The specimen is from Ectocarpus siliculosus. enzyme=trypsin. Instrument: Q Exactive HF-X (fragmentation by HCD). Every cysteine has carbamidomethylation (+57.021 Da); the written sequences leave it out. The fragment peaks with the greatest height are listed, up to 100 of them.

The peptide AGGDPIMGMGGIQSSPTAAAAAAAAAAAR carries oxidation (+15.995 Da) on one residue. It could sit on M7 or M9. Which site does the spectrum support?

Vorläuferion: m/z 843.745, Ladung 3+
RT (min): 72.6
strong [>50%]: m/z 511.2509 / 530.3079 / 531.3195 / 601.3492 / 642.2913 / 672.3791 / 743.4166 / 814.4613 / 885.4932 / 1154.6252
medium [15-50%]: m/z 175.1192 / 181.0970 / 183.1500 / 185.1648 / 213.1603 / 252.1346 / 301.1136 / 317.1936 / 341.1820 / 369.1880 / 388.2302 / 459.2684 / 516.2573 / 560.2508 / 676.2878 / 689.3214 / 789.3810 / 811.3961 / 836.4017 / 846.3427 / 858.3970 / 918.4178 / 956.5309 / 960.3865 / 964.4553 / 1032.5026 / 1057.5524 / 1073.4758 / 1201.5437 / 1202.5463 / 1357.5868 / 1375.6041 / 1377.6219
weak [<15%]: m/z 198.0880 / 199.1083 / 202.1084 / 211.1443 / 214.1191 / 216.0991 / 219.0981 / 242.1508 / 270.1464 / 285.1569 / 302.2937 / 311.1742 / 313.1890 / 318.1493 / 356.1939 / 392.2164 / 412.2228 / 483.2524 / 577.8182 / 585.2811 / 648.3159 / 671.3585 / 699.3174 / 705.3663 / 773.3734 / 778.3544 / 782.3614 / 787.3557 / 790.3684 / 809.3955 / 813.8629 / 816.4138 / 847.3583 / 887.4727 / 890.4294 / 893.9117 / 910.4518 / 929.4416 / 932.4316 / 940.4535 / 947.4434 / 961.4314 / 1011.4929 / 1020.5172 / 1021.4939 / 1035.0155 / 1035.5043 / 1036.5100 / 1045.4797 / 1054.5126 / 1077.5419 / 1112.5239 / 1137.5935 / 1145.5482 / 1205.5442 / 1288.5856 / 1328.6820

Compatible with b7 at 642.2913 and b8 at 699.3174: M9. Not compatible: M7. So it is M9: AGGDPIMGM(+15.99)GGIQSSPTAAAAAAAAAAAR.

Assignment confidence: confident, 98%
Matched peaks:
  175.12 y1
  181.10 internal PT-H2O
  183.15 internal PI-CO
  198.09 internal QS-H2O
  199.11 internal PT
  211.14 internal PI
  214.12 internal AAA
  216.10 internal QS
  242.15 internal IQ
  252.13 internal PTA-H2O
  270.15 internal PTA
  285.16 internal AAAA
  301.11 b4
  317.19 y3
  341.18 internal PTAA
  356.19 internal GGIQ
  388.23 y4
  412.22 internal PTAAA
  459.27 y5
  511.25 b6
  530.31 y6
  577.82 y14 2+
  601.35 y7
  642.29 b7
  672.38 y8
  699.32 b8
  743.42 y9
  814.46 y10
  846.34 b9
  885.49 y11
  956.53 y12
  960.39 b11
  1045.48 a12
  1073.48 b12
  1137.59 y14-NH3
  1154.63 y14
  1201.54 b13
  1202.55 b13 M+1
  1288.59 b14
  1328.68 y16
  1357.59 b15-H2O
  1375.60 b15